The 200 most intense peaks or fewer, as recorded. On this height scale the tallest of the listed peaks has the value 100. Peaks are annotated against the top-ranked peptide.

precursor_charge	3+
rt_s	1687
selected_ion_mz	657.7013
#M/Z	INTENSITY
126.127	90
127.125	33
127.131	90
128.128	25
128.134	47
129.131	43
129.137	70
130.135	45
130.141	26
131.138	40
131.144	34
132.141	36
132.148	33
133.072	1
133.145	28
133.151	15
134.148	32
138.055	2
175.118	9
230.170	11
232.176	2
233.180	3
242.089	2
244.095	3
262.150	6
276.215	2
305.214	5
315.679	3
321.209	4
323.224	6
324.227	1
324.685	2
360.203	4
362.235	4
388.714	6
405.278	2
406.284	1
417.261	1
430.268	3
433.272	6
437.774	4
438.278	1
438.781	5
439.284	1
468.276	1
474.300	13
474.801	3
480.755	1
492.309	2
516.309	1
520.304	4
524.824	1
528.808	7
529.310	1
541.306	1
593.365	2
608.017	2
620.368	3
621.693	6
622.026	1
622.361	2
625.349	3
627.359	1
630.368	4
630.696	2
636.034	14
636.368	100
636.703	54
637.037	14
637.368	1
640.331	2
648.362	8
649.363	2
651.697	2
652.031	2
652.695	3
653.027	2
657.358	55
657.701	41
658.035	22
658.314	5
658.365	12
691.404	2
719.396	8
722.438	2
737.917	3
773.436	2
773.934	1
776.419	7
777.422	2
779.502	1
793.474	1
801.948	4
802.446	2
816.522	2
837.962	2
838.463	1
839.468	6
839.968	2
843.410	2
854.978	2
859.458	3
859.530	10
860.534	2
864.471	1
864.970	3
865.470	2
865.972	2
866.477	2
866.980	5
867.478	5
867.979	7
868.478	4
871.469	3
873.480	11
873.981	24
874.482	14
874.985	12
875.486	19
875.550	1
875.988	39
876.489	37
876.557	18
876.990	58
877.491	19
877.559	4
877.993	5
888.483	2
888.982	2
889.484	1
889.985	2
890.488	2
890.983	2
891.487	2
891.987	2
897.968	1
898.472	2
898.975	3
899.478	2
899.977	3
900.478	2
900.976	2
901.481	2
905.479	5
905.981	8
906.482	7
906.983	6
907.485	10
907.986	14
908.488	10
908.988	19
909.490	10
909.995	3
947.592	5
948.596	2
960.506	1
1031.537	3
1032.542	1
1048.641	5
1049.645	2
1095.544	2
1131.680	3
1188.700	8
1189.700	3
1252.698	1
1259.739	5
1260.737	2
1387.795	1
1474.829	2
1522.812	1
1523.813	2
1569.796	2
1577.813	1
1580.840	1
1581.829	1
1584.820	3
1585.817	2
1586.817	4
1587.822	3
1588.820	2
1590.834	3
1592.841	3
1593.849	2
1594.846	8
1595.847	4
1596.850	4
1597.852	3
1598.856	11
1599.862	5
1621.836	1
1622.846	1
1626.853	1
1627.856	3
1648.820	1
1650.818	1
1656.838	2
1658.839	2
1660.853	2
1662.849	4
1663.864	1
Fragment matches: [(779.502, "y4"), (876.557, "y5"), (438.781, "y5 2+"), (947.592, "y6"), (474.300, "y6 2+"), (1048.641, "y7"), (524.824, "y7 2+"), (1252.698, "y9"), (362.235, "b1"), (433.272, "b2"), (520.304, "b3"), (648.362, "b4"), (719.396, "b5"), (776.419, "b6"), (1095.544, "b9"), (859.530, "y5-NH3"), (430.268, "y5-NH3 2+"), (516.309, "y7-NH3 2+"), (1131.680, "y8-CH4SO"), (1188.700, "y9-CH4SO"), (1259.739, "y10-CH4SO"), (1387.795, "y11-CH4SO"), (1474.829, "y12-CH4SO"), (1592.841, "y13-NH3"), (859.458, "b7-CH4SO"), (960.506, "b8-CH4SO"), (1031.537, "b9-CH4SO"), (405.278, "a2"), (492.309, "a3"), (620.368, "a4"), (691.404, "a5"), (636.368, "prec-CH4SO 3+"), (651.697, "prec-H2O 3+"), (652.031, "prec-NH3 3+"), (657.701, "prec 3+"), (305.214, "tag ion"), (126.127, "reporter ion"), (127.125, "reporter ion"), (127.131, "reporter ion"), (128.128, "reporter ion"), (128.134, "reporter ion"), (129.131, "reporter ion"), (129.137, "reporter ion"), (130.135, "reporter ion"), (130.141, "reporter ion"), (131.138, "reporter ion"), (131.144, "reporter ion"), (132.141, "reporter ion"), (132.148, "reporter ion"), (133.145, "reporter ion"), (133.151, "reporter ion"), (134.148, "reporter ion"), (439.284, "y5 2+ 13C"), (474.801, "y6 2+ 13C"), (636.703, "prec-CH4SO 3+ 13C"), (637.037, "prec-CH4SO 3+ 13C2"), (637.368, "prec-CH4SO 3+ 13C3"), (649.363, "b4 13C"), (658.035, "prec 3+ 13C"), (658.365, "prec 3+ 13C2"), (777.422, "b6 13C"), (860.534, "y5-NH3 13C"), (877.559, "y5 13C"), (948.596, "y6 13C"), (1032.542, "b9-CH4SO 13C"), (1049.645, "y7 13C"), (1189.700, "y9-CH4SO 13C"), (1260.737, "y10-CH4SO 13C"), (1593.849, "y13-NH3 13C")]
Call: [+304.2071]-GASQAGM[+15.9949]TAPGTK[+304.2071]R[+14.0157]
How sure: 30%
Precursor neutral mass: 1970.082 Da

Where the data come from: Species of origin: Homo sapiens. Digestion of the proteins employed trypsin. MS instrument: Orbitrap Exploris 480 | fragmentation: HCD.